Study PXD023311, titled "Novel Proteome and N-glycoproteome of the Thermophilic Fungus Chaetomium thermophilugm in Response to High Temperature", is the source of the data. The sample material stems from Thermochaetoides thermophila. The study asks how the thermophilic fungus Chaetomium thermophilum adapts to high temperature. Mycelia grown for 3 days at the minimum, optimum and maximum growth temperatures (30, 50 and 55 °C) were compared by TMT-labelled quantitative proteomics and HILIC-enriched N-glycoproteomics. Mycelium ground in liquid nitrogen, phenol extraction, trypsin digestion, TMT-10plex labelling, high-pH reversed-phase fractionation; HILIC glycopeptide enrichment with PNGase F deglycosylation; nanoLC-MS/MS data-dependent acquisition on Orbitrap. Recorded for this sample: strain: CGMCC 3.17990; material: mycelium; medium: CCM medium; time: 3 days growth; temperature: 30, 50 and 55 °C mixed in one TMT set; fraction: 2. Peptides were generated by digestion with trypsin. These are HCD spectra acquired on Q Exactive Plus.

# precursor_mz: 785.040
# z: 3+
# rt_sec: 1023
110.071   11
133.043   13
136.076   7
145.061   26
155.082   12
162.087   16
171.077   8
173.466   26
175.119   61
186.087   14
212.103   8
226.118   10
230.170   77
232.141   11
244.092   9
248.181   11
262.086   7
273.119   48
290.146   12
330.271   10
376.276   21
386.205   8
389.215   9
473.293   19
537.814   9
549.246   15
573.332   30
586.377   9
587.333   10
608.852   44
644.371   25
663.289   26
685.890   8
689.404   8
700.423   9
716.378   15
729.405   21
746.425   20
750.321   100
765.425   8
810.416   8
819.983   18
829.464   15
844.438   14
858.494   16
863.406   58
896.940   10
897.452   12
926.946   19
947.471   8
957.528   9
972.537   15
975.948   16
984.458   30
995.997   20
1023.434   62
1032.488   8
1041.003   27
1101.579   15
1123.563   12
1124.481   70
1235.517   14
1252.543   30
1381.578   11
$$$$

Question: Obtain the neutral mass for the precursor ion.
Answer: First m/z − 1.00728, then × 3: 2352.098 Da.

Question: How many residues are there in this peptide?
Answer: 18 amino acid residues.

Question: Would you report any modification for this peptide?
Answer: Yes, this peptide carries a TMT 6/10/11-plex tag on K6, carbamidomethylation on C11 and carbamidomethylation on C15.

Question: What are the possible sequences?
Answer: SGQLDK[+229.1629]NEQTC[+57.0215]LSNC[+57.0215]VDR
Confidence in the match: 99%

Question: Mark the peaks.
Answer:
| m/z | ion |
|---|---|
| 133.043 | Imm-C(cam) |
| 145.061 | b_2 |
| 175.119 | y_1 |
| 186.087 | internal-GQ |
| 230.170 | cleaved tag |
| 244.092 | internal-NE |
| 262.086 | internal-TC[+57.0215] |
| 273.119 | b_3 |
| 290.146 | y_2 |
| 386.205 | b_4 |
| 389.215 | y_3 |
| 473.293 | internal-DK[+229.1629] |
| 549.246 | y_4 |
| 586.377 | internal-LDK[+229.1629] |
| 587.333 | internal-DK[+229.1629]N |
| 663.289 | y_5 |
| 700.423 | internal-LDK[+229.1629]N |
| 716.378 | internal-DK[+229.1629]NE |
| 729.405 | internal-K[+229.1629]NEQ |
| 750.321 | y_6 |
| 858.494 | b_6 |
| 863.406 | y_7 |
| 926.946 | y_13(2+) |
| 972.537 | b_7 |
| 975.948 | y_14-NH3(2+) |
| 984.458 | y_14(2+) |
| 1023.434 | y_8 |
| 1032.488 | b_16(2+) |
| 1041.003 | y_15(2+) |
| 1101.579 | b_8 |
| 1124.481 | y_9 |
| 1235.517 | y_10-NH3 |
| 1252.543 | y_10 |
| 1381.578 | y_11 |

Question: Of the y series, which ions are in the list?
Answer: y1, y2, y3, y4, y5, y6, y7, y8, y9, y10, y11, y13, y14 and y15.

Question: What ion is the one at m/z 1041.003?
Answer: At m/z 1041.003: y_15(2+), corresponding to the last 15 residues (LDKNEQTCLSNCVDR), charge 2+.

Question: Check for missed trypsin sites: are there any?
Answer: 1, on the C-terminal side of K6.

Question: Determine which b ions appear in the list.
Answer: b2, b3, b4, b6, b7, b8 and b16.